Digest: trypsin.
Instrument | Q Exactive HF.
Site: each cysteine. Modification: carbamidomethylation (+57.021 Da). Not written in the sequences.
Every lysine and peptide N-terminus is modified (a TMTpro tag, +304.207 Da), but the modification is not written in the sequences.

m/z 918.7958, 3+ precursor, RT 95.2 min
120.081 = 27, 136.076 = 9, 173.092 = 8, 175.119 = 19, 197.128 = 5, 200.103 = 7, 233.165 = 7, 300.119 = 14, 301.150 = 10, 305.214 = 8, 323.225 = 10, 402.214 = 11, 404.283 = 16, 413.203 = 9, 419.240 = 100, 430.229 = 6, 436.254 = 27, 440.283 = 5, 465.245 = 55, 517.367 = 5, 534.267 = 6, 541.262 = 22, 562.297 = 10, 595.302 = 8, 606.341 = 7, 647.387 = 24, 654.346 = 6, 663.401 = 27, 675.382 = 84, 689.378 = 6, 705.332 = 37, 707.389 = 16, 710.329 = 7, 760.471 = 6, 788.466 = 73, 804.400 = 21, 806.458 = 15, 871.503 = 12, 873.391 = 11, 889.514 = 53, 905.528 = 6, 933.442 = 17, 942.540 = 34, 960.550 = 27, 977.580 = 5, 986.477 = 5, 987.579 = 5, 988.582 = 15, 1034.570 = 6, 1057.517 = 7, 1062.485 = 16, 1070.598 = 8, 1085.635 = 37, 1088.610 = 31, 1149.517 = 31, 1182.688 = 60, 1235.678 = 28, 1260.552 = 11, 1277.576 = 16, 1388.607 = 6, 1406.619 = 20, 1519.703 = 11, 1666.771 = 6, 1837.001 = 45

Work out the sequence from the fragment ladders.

At charge 3+, a precursor m/z of 918.7958 gives a neutral mass of 2753.366 Da.

With water plus a proton (19.018) as the starting point, the y ladder from the C-terminus reads:
y1 175.119: +156.101 = R
y3 419.240: +244.121 = a gap consistent with F + P, or L/I + M
y4 534.267: +115.027 = D
y6 705.332: +171.065 = a gap consistent with G + N
y7 804.400: +99.068 = V
y8 933.442: +129.042 = E
y9 1062.485: +129.043 = E
y10 1149.517: +87.032 = S
y11 1277.576: +128.059 = Q
y12 1406.619: +129.043 = E
y13 1519.703: +113.084 = L/I
y14 1666.771: +147.068 = F
Delta (MH+ - last y): 1087.60 = an open gap

b ladder, starting at 1.007 for a proton, read from the N-terminus:
b1 465.245: +464.238 = C(+57.02) with the terminal +304.21
b2 562.297: +97.052 = P
b3 675.382: +113.085 = L/I
b4 788.466: +113.084 = L/I
b5 889.514: +101.048 = T
b6 960.550: +71.036 = A
b7 1088.610: +128.060 = Q
b8 1235.678: +147.068 = F

So far the sequence reads CPLLTAQFLEQSEEV<171.065>D<244.121>R, with masses in place of the unread parts. Leu and Ile weigh the same, so both are written L.

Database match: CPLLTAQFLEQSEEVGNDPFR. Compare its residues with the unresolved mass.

171.065: GN, 171.064 by calculation
244.121: PF, 244.121 by calculation
Calculated mass 2753.366 Da; observed 2753.366 Da.

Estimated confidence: very high, 99%
Matched peaks:
175.12 → y(1)
419.24 → y(3)
534.27 → y(4)
705.33 → y(6)
804.40 → y(7)
933.44 → y(8)
1062.49 → y(9)
1149.52 → y(10)
1277.58 → y(11)
1406.62 → y(12)
1519.70 → y(13)
1666.77 → y(14)
465.25 → b(1)
562.30 → b(2)
675.38 → b(3)
788.47 → b(4)
889.51 → b(5)
960.55 → b(6)
1088.61 → b(7)
1235.68 → b(8)
402.21 → y(3)-NH3
1260.55 → y(11)-NH3
1388.61 → y(12)-H2O
871.50 → b(5)-H2O
942.54 → b(6)-H2O
1070.60 → b(7)-H2O
647.39 → a(3)
760.47 → a(4)
173.09 → internal TA
200.10 → internal AQ
301.15 → internal TAQ
120.08 → imm(F)
305.21 → whole tag